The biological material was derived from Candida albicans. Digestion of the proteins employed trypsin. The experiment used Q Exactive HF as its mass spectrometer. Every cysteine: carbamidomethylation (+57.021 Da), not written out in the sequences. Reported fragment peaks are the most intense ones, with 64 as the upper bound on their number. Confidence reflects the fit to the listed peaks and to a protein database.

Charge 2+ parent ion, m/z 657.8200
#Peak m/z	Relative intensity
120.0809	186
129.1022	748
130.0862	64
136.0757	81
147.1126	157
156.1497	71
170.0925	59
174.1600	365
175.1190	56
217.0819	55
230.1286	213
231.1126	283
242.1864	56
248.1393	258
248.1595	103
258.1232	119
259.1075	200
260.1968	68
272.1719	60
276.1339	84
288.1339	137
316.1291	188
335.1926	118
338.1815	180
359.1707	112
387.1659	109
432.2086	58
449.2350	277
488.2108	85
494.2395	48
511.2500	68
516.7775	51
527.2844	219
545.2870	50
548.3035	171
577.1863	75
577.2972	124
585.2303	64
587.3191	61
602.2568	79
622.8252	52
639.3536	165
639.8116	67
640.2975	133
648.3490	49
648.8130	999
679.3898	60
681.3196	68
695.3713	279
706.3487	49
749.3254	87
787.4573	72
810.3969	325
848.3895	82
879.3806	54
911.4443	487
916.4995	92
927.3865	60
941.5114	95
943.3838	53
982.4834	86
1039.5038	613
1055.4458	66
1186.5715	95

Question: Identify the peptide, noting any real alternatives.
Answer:
  QFGATDFVNSTK: almost certain

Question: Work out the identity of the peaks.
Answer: 147.1126 [y1+ +K], 248.1595 [y2+ +T], 335.1926 [y3+ +S], 449.2350 [y4+ +N], 548.3035 [y5+ +V], 695.3713 [y6+ +F], 810.3969 [y7+ +D], 911.4443 [y8+ +T], 982.4834 [y9+ +A], 1039.5038 [y10+ +G], 1186.5715 [y11+ +F], 276.1339 [b2+ +QF], 129.1022 [y1-H2O+], 130.0862 [y1-NH3+], 432.2086 [y4-NH3+], 511.2500 [y10-H2O++], 258.1232 [b2-H2O+], 259.1075 [b2-NH3+], 316.1291 [b3-NH3+], 387.1659 [b4-NH3+], 488.2108 [b5-NH3+], 602.2568 [b6-H2O+], 749.3254 [b7-H2O+], 848.3895 [b8-H2O+], 248.1393 [a2+], 648.8130 [parent-H2O++], 217.0819 [internal TD], 120.0809 [immonium F]

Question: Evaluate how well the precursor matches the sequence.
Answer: The m/z should be 657.8199 in theory, so the error is +0.2 ppm.

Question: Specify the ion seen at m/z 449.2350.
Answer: m/z 449.2350 represents y4+, namely the last 4 residues (NSTK), charge 1+.

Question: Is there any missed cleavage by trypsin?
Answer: No missed cleavages.